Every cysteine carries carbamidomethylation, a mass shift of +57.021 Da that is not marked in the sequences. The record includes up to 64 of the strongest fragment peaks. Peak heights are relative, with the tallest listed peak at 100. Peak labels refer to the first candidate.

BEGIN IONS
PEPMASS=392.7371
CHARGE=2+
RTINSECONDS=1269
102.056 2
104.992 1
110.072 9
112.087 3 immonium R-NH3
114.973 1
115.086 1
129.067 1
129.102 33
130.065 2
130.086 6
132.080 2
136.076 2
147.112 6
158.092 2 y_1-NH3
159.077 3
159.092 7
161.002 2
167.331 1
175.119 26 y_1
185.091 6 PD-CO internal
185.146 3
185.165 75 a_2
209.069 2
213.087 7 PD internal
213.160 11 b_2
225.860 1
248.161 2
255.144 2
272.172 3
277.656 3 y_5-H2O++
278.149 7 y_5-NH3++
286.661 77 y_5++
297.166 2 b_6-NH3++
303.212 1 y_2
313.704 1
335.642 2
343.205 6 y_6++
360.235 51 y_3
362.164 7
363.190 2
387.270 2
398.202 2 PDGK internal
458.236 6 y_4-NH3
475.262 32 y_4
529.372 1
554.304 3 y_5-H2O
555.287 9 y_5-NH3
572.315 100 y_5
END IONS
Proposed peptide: VLPDGKR [secure, 99%]
PTMs: none
Molecular formula: C34H61N11O10
Theoretical neutral mass: 783.4603 Da
Precursor mass error: -0.8 ppm
Intensity explained: 80%
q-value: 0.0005
From protein: Angio-associated migratory cell protein (AAMP, Q13685)
Taxon: Homo sapiens
Stretches of unproven order: none

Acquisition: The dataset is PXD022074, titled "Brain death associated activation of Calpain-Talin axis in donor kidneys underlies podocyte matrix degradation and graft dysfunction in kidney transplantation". Species: Homo sapiens. Protein digestion was performed with trypsin. Measured on Q Exactive HF.